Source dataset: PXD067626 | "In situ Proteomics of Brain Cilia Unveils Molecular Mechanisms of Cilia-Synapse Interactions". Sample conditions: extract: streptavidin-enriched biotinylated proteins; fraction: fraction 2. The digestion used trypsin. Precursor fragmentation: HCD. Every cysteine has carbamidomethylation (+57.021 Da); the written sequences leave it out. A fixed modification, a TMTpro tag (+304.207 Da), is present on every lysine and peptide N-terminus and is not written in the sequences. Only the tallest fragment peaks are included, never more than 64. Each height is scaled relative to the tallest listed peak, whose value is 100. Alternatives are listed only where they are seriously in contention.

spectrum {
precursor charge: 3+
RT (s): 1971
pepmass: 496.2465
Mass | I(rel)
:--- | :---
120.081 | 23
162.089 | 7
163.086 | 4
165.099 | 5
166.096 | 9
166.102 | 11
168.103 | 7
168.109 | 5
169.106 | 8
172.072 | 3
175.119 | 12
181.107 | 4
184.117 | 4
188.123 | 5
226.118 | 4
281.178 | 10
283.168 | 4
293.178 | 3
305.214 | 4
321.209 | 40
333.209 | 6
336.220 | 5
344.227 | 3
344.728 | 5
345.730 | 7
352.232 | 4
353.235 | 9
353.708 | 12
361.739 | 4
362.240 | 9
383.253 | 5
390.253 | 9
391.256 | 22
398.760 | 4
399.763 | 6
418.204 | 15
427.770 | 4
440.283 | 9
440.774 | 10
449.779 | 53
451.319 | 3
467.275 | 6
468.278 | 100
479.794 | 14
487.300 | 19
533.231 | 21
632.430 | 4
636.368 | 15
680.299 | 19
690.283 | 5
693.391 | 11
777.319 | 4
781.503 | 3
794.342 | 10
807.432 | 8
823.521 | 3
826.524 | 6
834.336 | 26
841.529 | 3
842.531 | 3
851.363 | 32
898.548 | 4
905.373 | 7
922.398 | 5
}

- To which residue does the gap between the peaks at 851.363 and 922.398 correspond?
  Peak-to-peak difference 71.035; matches alanine (A), residue mass 71.037.

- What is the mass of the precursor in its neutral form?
  Multiplying (m/z − 1.00728) by 3 gives a neutral mass of 1485.718 Da.

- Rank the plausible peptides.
  1. YPAGNFDNER | 99%

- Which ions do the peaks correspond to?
  175.119: y1; 418.204: y3; 533.231: y4; 680.299: y5; 794.342: y6; 851.363: y7; 922.398: y8; 468.278: b1; 636.368: b3; 693.391: b4; 807.432: b5; 777.319: y6-NH3; 834.336: y7-NH3; 905.373: y8-NH3; 440.283: a1; 172.072: int(GN); 226.118: int(PAG); 120.081: imm F; 305.214: tag ion

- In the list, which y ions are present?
  y1, y3, y4, y5, y6, y7 and y8.

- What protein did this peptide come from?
  Neurexin-2 (Nrxn2, E9Q7X7), residues 1250 to 1259 (not unique: other genes encoding it, 1).

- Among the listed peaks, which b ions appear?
  b1, b3, b4 and b5.

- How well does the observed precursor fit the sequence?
  Taking 496.2464 as the calculated m/z, the error equals +0.3 ppm.